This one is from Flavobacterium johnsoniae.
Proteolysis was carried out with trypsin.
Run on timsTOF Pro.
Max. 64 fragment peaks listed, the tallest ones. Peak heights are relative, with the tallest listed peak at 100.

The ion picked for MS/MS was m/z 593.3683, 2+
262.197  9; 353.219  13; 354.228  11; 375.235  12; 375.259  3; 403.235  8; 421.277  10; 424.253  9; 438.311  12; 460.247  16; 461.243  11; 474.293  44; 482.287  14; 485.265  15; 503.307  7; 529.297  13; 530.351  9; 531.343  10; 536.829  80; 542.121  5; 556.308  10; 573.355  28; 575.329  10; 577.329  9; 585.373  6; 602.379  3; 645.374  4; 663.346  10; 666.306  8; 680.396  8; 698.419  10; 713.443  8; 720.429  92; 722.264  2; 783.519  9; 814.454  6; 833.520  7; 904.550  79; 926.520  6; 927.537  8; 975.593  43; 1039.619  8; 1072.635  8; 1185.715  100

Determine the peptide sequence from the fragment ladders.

The precursor is at m/z 593.3683, its charge is 2+, and its neutral mass is 1184.722 Da.

y ions, from the C-terminus, starting at water plus a proton (19.018):
y 474.293: +455.275 = an open gap
y 573.355: +99.062 = V
y 720.429: +147.074 = F
y 833.520: +113.091 = L/I
y 904.550: +71.030 = A
y 975.593: +71.043 = A
y 1072.635: +97.042 = P
MH+ - last y ion: 113.09 = L/I

In the b series, reading runs from the N-terminus and begins at a proton (1.007):
b 353.219: +352.212 = an open gap
b 926.520: +573.301 = an open gap
b 1039.619: +113.099 = L/I
MH+ minus water minus the last b ion: 128.10 = K

Between the cleavages of b 926.520 and y 474.293, by the precursor mass: 214.08 = possibly D + V

Result: LPAALFV<214.08>LK, incomplete where a mass is shown. Mass does not tell L from I, so L stands for either.

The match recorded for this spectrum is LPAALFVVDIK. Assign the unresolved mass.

Gap 214.08 -> VD (214.095)
The whole peptide comes to 1184.717 Da, against 1184.722 measured.

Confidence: secure
Annotation: 353.219 = b4, 403.235 = internal AALF, 461.243 = internal FVVD, 474.293 = y4, 536.829 = y10^2, 573.355 = y5, 720.429 = y6, 833.520 = y7, 904.550 = y8, 926.520 = b9, 975.593 = y9, 1039.619 = b10, 1072.635 = y10